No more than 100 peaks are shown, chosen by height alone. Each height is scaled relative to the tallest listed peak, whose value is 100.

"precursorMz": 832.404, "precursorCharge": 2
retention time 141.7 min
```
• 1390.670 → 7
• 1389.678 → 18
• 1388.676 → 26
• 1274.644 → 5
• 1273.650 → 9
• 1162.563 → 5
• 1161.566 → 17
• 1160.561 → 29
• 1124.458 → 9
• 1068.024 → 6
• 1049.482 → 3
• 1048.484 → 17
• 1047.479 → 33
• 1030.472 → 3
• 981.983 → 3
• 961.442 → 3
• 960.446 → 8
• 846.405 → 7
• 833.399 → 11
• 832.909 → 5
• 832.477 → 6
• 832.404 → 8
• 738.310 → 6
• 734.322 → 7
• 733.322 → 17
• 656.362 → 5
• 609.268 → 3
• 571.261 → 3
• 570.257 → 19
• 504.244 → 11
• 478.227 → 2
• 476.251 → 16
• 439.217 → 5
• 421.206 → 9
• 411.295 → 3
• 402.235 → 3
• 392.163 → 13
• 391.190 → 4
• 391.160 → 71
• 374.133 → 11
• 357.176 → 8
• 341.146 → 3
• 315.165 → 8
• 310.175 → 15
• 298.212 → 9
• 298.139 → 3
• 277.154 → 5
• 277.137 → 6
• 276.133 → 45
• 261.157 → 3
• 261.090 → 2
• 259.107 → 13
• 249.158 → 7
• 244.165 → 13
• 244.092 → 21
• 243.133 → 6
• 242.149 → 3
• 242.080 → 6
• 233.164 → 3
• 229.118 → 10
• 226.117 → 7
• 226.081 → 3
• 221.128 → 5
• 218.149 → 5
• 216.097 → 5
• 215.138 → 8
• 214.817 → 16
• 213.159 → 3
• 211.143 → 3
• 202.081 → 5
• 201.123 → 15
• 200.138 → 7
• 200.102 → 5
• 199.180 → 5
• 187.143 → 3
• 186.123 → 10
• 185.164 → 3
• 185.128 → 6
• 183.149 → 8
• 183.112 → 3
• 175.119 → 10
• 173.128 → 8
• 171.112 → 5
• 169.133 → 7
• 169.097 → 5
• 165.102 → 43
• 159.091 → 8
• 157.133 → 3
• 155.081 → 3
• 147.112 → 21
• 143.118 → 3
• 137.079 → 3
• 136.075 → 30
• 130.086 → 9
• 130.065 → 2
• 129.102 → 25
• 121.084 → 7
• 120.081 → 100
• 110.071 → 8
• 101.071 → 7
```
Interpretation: FQDIISNLYMEYK - very high
Share of listed intensity explained: 72%
Bonds covered: 11 of 12
Residues whose order the peaks leave open: F1-Q2
Assignments: y1 147.112, y2 310.175, y3 439.217, y4 570.257, y5 733.322, y6 846.405, y7 960.446, y8 1047.479, y9 1160.561, y10 1273.650, y11 1388.676, b2 276.133, b3 391.160, b4 504.244, y1-H2O 129.102, y1-NH3 130.086, y3-H2O 421.206, b2-NH3 259.107, b3-NH3 374.133, a4 476.251, parent²⁺ 832.404, IS-CO internal 173.128, IS-H2O internal 183.112, IS internal 201.123, SN internal 202.081, QD-CO internal 216.097, DI internal 229.118, QD internal 244.092, LY-CO internal 249.158, ME internal 261.090, LY internal 277.154, ISN internal 315.165, QDI internal 357.176, SNLY internal 478.227, immonium Q 101.071, immonium F 120.081, immonium Y 136.075, immonium F iso1 121.084, immonium Y iso1 137.079, b2 iso1 277.137, b3 iso1 392.163, y4 iso1 571.261, y5 iso1 734.322, parent²⁺ iso1 832.909, y7 iso1 961.442, y8 iso1 1048.484, y8 iso2 1049.482, y9 iso1 1161.566, y9 iso2 1162.563, y10 iso1 1274.644, y11 iso1 1389.678, y11 iso2 1390.670

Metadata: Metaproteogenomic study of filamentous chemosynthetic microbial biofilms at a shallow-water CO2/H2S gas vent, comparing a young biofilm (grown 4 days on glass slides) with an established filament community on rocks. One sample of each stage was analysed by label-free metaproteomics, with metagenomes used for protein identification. Sample conditions: organism: microbial mat metagenome (Epsilon- and Gammaproteobacteria); material: filamentous microbial biofilm; setting: shallow-water marine gas vent, about 3 m depth; extract: total protein, Laemmli buffer and urea, in-gel trypsin digest; method: label-free nanoLC-MS/MS, C18, Q Exactive HF, data-dependent acquisition. The sample was digested using trypsin.